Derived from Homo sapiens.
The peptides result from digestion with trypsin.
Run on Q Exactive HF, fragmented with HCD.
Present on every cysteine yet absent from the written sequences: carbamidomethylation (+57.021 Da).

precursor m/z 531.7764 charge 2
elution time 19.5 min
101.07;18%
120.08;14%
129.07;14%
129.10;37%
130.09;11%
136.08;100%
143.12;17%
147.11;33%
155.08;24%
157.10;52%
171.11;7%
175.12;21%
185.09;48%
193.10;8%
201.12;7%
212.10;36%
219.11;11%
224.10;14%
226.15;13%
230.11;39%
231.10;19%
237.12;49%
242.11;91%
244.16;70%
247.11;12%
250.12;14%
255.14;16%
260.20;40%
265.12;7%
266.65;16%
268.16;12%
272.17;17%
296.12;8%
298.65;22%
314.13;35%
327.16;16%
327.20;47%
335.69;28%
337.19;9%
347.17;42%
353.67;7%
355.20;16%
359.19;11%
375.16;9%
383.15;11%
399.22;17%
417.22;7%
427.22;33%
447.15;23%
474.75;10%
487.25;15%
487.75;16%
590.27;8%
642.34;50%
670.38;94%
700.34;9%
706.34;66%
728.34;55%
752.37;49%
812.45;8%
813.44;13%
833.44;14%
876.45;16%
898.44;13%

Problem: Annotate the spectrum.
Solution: {"147.11": "y1", "244.16": "y2", "670.38": "y6", "335.69": "y6^2", "833.44": "y7", "417.22": "y7^2", "129.07": "b2", "230.11": "b3", "129.10": "y1-H2O", "130.09": "y1-NH3", "226.15": "y2-H2O", "212.10": "b3-H2O", "375.16": "b4-H2O", "101.07": "a2", "296.12": "int. PSE-H2O", "314.13": "int. PSE", "427.22": "int. PSEI", "136.08": "Imm-Y"}

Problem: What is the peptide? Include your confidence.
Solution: GATYPSEIPK (confident, 99%)